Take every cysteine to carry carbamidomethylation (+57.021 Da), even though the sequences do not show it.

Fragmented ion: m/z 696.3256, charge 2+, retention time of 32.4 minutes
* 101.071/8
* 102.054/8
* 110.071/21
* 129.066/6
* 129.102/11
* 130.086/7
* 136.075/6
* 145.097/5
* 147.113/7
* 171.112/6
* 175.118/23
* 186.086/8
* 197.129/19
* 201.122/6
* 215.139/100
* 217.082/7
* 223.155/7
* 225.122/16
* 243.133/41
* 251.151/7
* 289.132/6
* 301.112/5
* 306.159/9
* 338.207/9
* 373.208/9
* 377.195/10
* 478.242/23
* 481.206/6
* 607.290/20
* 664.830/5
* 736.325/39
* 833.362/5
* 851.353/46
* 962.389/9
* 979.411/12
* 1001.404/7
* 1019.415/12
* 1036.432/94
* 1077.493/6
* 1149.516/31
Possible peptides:
1) ELLGQDEETAMR | secure, 99%
Modified residues: none | Elemental formula: C56H94N16O23S | Cleavages seen: 10 of 11 | Measured neutral mass: 1390.637 Da | Stretches of unproven order: E1-L2
Fragment matches: 215.139 = a2, 1036.432 = y9, 851.353 = y7, 243.133 = b2, 736.325 = y6, 1149.516 = y10, 175.118 = y1, 478.242 = y4, 607.290 = y5, 225.122 = b2-H2O, 979.411 = y8, 1019.415 = y9-NH3, 377.195 = y3, 306.159 = y2, 962.389 = y8-NH3, 338.207 = b3-H2O, 186.086 = int. GQ, 101.071 = imm(Q), 102.054 = a1, 289.132 = y2-NH3, 171.112 = int. LG, 481.206 = y8-H2O^2, 301.112 = int. GQD

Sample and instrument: Recorded for this sample: run type: standard. Note that fragmentation was by HCD. The sample consists of synthetic peptides.